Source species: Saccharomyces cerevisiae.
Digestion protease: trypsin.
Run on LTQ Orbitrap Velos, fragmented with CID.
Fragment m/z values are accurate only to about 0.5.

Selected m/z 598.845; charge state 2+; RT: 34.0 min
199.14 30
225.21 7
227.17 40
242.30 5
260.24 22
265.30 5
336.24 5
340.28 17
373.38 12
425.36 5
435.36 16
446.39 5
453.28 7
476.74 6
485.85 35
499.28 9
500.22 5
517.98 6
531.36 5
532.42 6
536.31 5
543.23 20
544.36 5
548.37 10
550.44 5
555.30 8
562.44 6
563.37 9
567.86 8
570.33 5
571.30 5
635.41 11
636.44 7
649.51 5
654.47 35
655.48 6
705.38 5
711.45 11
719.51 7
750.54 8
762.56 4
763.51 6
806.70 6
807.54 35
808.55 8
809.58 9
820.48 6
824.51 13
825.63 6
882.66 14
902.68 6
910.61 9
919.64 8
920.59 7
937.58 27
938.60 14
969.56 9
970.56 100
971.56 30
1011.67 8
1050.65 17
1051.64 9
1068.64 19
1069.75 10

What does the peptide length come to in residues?
10 residues.

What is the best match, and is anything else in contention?
  KGTTC(+57.02)YLILK [90%]

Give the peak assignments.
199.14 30 unassigned
225.21 7 unassigned
227.17 40 unassigned
242.30 5 y2-H2O+
260.24 22 y2+
265.30 5 unassigned
336.24 5 unassigned
340.28 17 unassigned
373.38 12 y3+
425.36 5 unassigned
435.36 16 unassigned
446.39 5 unassigned
453.28 7 unassigned
476.74 6 unassigned
485.85 35 unassigned
499.28 9 unassigned
500.22 5 unassigned
517.98 6 unassigned
531.36 5 b5-NH3+
532.42 6 unassigned
536.31 5 unassigned
543.23 20 unassigned
544.36 5 unassigned
548.37 10 b5+
550.44 5 unassigned
555.30 8 unassigned
562.44 6 unassigned
563.37 9 unassigned
567.86 8 unassigned
570.33 5 unassigned
571.30 5 unassigned
635.41 11 unassigned
636.44 7 unassigned
649.51 5 y5+
654.47 35 unassigned
655.48 6 unassigned
705.38 5 unassigned
711.45 11 b6+
719.51 7 unassigned
750.54 8 unassigned
762.56 4 unassigned
763.51 6 unassigned
806.70 6 unassigned
807.54 35 b7-NH3+
808.55 8 b7-NH3+ iso1
809.58 9 y6+
820.48 6 unassigned
824.51 13 b7+
825.63 6 b7+ iso1
882.66 14 unassigned
902.68 6 unassigned
910.61 9 y7+
919.64 8 b8-H2O+
920.59 7 unassigned
937.58 27 b8+
938.60 14 b8+ iso1
969.56 9 unassigned
970.56 100 unassigned
971.56 30 unassigned
1011.67 8 y8+
1050.65 17 b9+
1051.64 9 unassigned
1068.64 19 y9+
1069.75 10 y9+ iso1

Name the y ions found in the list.
y2, y3, y5, y6, y7, y8 and y9.

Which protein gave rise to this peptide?
Squalene synthase ERG9 (ERG9, P29704), residues 325 to 334.